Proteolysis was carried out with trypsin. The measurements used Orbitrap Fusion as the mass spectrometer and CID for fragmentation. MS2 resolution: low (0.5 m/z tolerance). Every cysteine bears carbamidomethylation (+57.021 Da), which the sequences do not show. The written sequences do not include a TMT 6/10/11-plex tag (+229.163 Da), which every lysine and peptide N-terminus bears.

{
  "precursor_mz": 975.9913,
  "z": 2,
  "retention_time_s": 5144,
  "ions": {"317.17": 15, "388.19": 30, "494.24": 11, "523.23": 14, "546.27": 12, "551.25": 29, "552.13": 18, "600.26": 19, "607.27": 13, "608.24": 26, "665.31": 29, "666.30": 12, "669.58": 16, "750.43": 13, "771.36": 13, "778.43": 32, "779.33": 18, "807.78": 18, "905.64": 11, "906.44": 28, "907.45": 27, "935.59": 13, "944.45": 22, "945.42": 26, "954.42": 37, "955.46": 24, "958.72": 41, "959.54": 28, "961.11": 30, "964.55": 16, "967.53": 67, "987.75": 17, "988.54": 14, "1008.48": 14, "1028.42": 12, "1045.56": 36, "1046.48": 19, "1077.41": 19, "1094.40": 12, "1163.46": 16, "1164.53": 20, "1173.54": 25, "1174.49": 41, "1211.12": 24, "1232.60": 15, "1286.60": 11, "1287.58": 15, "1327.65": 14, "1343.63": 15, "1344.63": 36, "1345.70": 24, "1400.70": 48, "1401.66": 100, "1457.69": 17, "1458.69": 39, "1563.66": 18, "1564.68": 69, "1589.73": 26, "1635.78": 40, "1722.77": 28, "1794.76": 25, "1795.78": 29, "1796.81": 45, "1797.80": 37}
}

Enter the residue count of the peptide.
Peptide length = 16 residues.

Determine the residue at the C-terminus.
R, that is, arginine.

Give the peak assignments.
494.24 → y4
607.27 → y5 +L
944.45 → y8 +SSY
1045.56 → y9 +T
1173.54 → y10 +Q
1286.60 → y11 +L
1343.63 → y12 +G
1400.70 → y13 +G
1563.66 → y14 +Y
317.17 → b1 +S
388.19 → b2 +A
551.25 → b3 +Y
608.24 → b4 +G
665.31 → b5 +G
778.43 → b6 +L
906.44 → b7 +Q
1094.40 → b9 +TS
1344.63 → b11 +SY
1457.69 → b12 +L
1028.42 → y9-NH3
1163.46 → b10-H2O
1164.53 → b10-NH3
1327.65 → b11-NH3
523.23 → a3
750.43 → a6
666.30 → b5 iso1
779.33 → b6 iso1
1046.48 → y9 iso1
1345.70 → b11 iso1

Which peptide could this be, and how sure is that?
1) SAYGGLQTSSYLMSTR (99%)